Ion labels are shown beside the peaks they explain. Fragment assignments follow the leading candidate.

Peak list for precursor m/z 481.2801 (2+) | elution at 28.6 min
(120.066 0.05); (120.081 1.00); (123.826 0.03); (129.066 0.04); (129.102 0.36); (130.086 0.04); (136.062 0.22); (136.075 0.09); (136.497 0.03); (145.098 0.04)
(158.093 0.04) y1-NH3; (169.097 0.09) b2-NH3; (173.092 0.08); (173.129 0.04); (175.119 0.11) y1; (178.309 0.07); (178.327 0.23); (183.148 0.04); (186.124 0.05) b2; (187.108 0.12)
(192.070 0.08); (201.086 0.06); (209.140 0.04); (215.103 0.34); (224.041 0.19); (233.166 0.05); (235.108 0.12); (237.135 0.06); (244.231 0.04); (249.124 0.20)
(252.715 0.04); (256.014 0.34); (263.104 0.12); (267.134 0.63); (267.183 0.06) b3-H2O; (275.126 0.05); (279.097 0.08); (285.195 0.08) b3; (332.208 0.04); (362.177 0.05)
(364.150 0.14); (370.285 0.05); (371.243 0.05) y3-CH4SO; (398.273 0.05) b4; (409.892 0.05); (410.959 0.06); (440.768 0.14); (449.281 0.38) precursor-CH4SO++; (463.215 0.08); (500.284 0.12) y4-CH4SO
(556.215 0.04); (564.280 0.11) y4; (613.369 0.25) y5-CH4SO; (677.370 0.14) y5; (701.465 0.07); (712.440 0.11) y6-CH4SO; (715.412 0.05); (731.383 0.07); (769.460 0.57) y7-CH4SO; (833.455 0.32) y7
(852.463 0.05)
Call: KGVIELM[Oxidation]R
Reliability: 90%
Other possibilities: none close
Modified residues: oxidation on M7
Elemental formula: C41H76N12O12S
Calculated monoisotopic mass: 960.5426 Da
Bonds covered: 5 of 7
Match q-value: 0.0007
Measured neutral mass: 960.546 Da
Stretches of unproven order: E5-M7

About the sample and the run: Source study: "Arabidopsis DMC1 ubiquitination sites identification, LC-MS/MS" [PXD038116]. Sample details: organism: Arabidopsis thaliana; material: recombinant DMC1 protein purified from Escherichia coli; treatment: in vitro ubiquitination assay. The protein sample was treated with trypsin for digestion. MS instrument: Orbitrap Fusion Lumos.